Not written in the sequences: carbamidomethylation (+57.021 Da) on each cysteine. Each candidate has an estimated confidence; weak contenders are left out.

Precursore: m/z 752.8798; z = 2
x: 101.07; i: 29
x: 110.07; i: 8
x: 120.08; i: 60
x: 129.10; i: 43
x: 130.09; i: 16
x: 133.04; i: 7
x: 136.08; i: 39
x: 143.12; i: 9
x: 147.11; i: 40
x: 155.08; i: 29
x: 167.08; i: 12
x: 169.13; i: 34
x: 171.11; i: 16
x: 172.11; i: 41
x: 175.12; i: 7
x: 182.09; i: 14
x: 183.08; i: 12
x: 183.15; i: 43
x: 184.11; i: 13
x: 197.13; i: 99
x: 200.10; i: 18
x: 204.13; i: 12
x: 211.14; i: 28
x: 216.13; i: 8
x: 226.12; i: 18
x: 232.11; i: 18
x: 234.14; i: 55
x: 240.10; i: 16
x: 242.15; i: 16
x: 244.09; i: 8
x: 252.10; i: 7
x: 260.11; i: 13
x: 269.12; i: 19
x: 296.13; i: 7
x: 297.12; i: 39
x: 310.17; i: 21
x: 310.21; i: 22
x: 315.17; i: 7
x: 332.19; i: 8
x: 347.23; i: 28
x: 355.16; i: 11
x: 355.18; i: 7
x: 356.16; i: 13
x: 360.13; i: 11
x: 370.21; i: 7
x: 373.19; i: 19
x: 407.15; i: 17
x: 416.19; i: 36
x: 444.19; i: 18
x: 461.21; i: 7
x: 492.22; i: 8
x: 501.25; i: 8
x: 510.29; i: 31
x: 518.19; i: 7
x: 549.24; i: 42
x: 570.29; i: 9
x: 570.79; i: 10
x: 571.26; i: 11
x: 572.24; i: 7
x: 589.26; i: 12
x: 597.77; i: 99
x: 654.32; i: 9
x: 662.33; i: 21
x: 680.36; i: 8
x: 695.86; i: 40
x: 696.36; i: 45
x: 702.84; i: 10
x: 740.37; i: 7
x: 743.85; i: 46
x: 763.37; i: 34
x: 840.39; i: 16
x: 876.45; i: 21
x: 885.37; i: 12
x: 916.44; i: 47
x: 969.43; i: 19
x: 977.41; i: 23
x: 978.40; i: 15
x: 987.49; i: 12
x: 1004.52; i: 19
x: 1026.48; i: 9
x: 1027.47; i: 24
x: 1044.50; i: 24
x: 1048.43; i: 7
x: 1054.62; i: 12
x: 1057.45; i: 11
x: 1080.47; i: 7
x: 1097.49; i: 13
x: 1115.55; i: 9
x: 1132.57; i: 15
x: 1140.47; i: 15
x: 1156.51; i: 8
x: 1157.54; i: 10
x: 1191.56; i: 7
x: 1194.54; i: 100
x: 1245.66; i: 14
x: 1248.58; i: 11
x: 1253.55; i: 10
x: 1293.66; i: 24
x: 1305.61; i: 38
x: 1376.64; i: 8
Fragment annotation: 129.10 y1-H2O; 549.24 y5; 147.11 y1; 763.37 y7; 101.07 a1; 662.33 y6; 876.45 y8; 373.19 b3; 1004.52 y9; 232.11 a2; 130.09 y1-NH3; 1132.57 y10; 1245.66 y11; 260.11 b2; 356.16 b3-NH3; 987.49 y9-NH3; 204.13 y2; 1115.55 y10-NH3; 501.25 b4; 332.19 y3; 492.22 y4; 315.17 y3-NH3; 355.18 b3-H2O; 133.04 immonium C(cam)
Candidate: QMLQQLTIGCQGK
Probability correct: 90%
Lower-ranked matches: none in contention
PTMs: only the fixed ones; Theoretical neutral mass: 1503.7538 Da; Explained intensity: 21%

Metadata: Source organism: Actinia fragacea. Conditions of this sample: material: nematocysts; extract: SDT buffer protein extract, trypsin digest. The proteins had been digested by trypsin. These spectra were measured on Q Exactive HF.